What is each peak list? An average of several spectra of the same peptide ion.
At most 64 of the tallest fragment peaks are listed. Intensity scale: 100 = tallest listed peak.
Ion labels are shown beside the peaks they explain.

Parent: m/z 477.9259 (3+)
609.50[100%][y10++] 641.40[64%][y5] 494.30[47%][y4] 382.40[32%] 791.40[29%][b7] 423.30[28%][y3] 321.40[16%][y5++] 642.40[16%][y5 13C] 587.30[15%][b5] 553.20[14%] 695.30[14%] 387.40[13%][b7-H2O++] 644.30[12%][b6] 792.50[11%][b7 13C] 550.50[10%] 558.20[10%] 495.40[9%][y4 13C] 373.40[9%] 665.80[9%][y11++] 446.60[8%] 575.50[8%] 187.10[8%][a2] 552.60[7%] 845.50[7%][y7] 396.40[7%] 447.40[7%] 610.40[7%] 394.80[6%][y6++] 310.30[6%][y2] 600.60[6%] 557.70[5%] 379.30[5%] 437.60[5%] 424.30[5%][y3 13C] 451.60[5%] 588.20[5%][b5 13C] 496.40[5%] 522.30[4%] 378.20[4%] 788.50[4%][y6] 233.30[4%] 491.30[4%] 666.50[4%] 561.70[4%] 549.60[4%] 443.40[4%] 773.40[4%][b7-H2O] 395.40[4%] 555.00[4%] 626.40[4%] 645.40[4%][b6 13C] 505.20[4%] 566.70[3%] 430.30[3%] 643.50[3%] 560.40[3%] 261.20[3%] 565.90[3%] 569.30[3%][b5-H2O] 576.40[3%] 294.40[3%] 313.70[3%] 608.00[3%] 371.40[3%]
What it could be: {"TIRSEGFFALYK": "99%"}
Calculated monoisotopic mass: 1430.7558 Da
Intensity explained: 63%
Bond coverage: 8 of 11
Protein match: Mitochondrial oxaloacetate transport protein (oac1, Q9UTN1)
Protein's organism: Schizosaccharomyces pombe
Residues the ladder does not order: R3-E5, Y11-K12

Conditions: The sample was sourced from Schizosaccharomyces pombe. Tandem mass spectra were obtained by CID. Expect fragment mass errors of up to 0.5 m/z.